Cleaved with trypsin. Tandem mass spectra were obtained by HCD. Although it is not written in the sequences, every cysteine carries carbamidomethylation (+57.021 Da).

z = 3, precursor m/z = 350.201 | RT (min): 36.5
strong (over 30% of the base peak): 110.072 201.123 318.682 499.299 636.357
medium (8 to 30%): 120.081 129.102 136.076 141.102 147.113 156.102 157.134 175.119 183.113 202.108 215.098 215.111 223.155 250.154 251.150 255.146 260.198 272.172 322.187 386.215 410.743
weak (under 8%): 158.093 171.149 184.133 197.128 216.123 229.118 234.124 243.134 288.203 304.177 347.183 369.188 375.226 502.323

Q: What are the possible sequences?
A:
#1 DIALHLNPR 0.99

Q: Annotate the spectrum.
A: 110.072 Imm-H, 158.093 y(1)-NH3, 175.119 y(1), 201.123 a(2), 223.155 internal LH-CO, 229.118 b(2), 250.154 y(4)^2, 251.150 internal LH, 255.146 y(2)-NH3, 272.172 y(2), 318.682 y(5)^2, 322.187 internal ALH, 369.188 y(3)-NH3, 375.226 y(6)^2, 386.215 y(3), 410.743 y(7)^2, 499.299 y(4), 636.357 y(5)